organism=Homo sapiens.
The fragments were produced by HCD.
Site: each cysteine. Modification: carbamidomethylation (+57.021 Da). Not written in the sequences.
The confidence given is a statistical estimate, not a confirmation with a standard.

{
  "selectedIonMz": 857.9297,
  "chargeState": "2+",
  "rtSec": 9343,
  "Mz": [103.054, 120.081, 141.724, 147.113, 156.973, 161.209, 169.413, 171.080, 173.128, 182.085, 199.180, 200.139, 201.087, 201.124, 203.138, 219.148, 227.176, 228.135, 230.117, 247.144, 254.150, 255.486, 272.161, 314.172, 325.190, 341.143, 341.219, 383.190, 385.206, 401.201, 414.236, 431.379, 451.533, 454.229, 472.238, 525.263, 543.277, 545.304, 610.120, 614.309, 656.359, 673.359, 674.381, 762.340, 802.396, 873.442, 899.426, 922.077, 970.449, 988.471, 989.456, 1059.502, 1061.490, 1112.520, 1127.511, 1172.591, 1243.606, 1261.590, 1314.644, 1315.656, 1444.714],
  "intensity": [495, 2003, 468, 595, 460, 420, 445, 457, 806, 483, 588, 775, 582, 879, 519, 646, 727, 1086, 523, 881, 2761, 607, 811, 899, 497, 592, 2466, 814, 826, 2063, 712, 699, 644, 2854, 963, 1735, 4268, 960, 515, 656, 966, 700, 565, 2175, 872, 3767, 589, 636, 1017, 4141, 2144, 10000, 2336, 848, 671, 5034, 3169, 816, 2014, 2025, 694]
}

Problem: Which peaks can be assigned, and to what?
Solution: 203.138 (y2 +LA); 545.304 (y5 +RGE); 673.359 (y6 +Q); 802.396 (y7 +E); 873.442 (y8 +A); 988.471 (y9 +D); 1059.502 (y10 +A); 1172.591 (y11 +I); 1243.606 (y12 +A); 1314.644 (y13 +A); 272.161 (b3 +ASL); 401.201 (b4 +E); 472.238 (b5 +A); 543.277 (b6 +A); 656.359 (b7 +I); 314.172 (y3-18); 970.449 (y9-18); 254.150 (b3-18); 383.190 (b4-18); 454.229 (b5-18); 525.263 (b6-18); 173.128 (SL-28 internal); 201.087 (EA internal); 201.124 (SL internal); 385.206 (LEAA internal); 1315.656 (y13 isotope)

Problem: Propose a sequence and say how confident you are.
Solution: ASLEAAIADAEQRGELA (90%)

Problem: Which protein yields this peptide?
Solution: Keratin, type II cytoskeletal 8 (KRT8, P05787), residues 329 to 345.

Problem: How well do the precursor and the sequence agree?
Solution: m/z calculated: 857.9339. Resulting error: -5.0 ppm.

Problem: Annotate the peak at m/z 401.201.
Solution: m/z 401.201: b4, the first 4 residues (ASLE), charge 1+.

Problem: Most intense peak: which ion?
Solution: m/z 1059.502: y10, the last 10 residues (ADAEQRGELA), charge 1+.